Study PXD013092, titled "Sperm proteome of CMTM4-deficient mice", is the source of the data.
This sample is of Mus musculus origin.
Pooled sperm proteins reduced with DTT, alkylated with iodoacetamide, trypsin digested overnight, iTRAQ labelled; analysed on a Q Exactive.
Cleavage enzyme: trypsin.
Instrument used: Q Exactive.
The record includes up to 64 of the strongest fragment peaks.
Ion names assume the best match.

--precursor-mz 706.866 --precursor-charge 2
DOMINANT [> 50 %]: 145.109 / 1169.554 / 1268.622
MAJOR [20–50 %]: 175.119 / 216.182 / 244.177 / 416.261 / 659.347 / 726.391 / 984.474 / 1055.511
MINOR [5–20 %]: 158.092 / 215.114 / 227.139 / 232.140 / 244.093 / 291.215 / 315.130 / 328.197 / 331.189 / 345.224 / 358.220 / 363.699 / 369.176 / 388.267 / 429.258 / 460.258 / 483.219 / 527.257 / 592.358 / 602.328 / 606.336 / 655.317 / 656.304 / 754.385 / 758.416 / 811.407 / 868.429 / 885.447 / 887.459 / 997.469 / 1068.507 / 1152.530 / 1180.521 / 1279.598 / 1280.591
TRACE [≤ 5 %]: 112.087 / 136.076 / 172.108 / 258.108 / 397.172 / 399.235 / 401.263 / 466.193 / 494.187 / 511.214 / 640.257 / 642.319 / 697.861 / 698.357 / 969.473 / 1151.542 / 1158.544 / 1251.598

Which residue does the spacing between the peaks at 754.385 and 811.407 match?
Delta = 57.022; match: glycine (G) (residue mass 57.021).

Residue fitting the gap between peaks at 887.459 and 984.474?
The two peaks differ by 97.015; this matches aspartate (D) with dehydration, residue mass 97.016.

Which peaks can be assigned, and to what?
m/z 175.12: y1
m/z 232.14: y2
m/z 345.22: y3
m/z 416.26: y4
m/z 602.33: y6
m/z 659.35: y7
m/z 758.42: y8
m/z 887.46: y9
m/z 984.47: y10
m/z 1055.51: y11
m/z 1169.55: y12
m/z 244.18: b1
m/z 358.22: b2
m/z 429.26: b3
m/z 655.32: b5
m/z 754.39: b6
m/z 811.41: b7
m/z 868.43: b8
m/z 997.47: b9
m/z 1068.51: b10
m/z 158.09: y1-17
m/z 215.11: y2-17
m/z 328.20: y3-17
m/z 399.24: y4-17
m/z 642.32: y7-17
m/z 1151.54: y12-18
m/z 1152.53: y12-17
m/z 216.18: a1
m/z 401.26: a3
m/z 726.39: a6
m/z 969.47: a9
m/z 697.86: prec-18(2+)
m/z 698.36: prec-17(2+)
m/z 244.09: GGE internal
m/z 258.11: GEA internal
m/z 315.13: GGEA internal
m/z 397.17: AD(-h2o)EV internal
m/z 112.09: immonium R-17
m/z 145.11: whole tag

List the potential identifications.
(itraq4)-VNAD(-h2o)EVGGEALGR 90%